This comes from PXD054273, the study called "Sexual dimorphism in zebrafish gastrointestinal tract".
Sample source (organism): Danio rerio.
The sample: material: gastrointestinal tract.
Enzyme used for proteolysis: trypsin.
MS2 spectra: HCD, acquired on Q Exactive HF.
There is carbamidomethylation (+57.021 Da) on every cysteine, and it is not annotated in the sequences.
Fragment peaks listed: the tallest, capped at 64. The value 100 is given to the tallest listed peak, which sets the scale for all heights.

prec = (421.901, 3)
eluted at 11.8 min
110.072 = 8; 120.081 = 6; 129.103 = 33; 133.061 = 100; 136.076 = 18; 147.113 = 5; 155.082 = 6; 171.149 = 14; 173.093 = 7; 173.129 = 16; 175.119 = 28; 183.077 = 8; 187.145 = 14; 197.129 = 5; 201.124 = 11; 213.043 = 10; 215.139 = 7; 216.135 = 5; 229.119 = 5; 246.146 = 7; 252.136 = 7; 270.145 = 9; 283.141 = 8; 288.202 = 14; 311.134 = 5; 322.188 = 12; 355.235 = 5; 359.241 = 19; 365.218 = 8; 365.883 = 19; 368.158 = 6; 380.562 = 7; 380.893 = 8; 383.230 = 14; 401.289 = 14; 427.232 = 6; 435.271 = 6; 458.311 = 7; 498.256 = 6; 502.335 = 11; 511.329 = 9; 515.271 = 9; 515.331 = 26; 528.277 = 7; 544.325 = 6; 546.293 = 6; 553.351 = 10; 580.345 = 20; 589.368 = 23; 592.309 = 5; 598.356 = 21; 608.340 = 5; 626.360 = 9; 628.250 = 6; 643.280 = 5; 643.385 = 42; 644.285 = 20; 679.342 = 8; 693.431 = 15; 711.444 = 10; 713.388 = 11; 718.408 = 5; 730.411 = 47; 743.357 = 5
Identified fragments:
y1	175.119
y2	288.202
y3	401.289
y4	502.335
y5	589.368
y6	718.408
b6	546.293
b3-NH3	270.145
b5-H2O	427.232
b6-H2O	528.277
Possible identities: {"KGTGTTESTLIR": 0.90}
Chemical formula: C52H94N16O20
Matched intensity: 15%
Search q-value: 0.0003
Species: Danio rerio